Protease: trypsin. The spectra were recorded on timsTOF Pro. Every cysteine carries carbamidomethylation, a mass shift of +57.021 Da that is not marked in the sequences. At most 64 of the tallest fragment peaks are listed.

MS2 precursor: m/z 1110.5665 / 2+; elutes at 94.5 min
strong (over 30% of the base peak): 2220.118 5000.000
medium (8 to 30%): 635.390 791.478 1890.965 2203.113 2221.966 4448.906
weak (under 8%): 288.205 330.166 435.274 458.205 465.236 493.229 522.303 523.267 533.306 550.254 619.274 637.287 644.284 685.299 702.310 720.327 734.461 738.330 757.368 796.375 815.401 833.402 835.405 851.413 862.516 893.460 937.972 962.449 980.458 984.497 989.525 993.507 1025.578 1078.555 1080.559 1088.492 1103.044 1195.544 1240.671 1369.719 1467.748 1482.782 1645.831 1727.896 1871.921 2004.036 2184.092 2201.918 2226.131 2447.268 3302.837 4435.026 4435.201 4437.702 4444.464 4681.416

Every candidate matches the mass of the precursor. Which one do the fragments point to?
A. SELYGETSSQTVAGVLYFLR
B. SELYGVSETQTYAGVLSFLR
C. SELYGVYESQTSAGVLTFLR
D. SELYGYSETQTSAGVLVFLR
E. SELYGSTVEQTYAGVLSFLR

The peptide is SELYGSTVEQTYAGVLSFLR (E). Counting the matched b and y ions gives 8 for A, 15 for B, 8 for C, 8 for D and 18 for E.

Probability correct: 99%
Peak identities: {"288.205": "y2", "330.166": "b3", "435.274": "y3", "465.236": "a4", "493.229": "b4", "522.303": "y4", "550.254": "b5", "619.274": "b6-H2O", "635.390": "y5", "637.287": "b6", "720.327": "b7-H2O", "734.461": "y6", "738.330": "b7", "791.478": "y7", "862.516": "y8", "993.507": "y18-H2O²⁺", "1025.578": "y9", "1195.544": "b11", "1482.782": "y13", "1727.896": "y16", "1890.965": "y17", "2004.036": "y18", "2220.118": "prec"}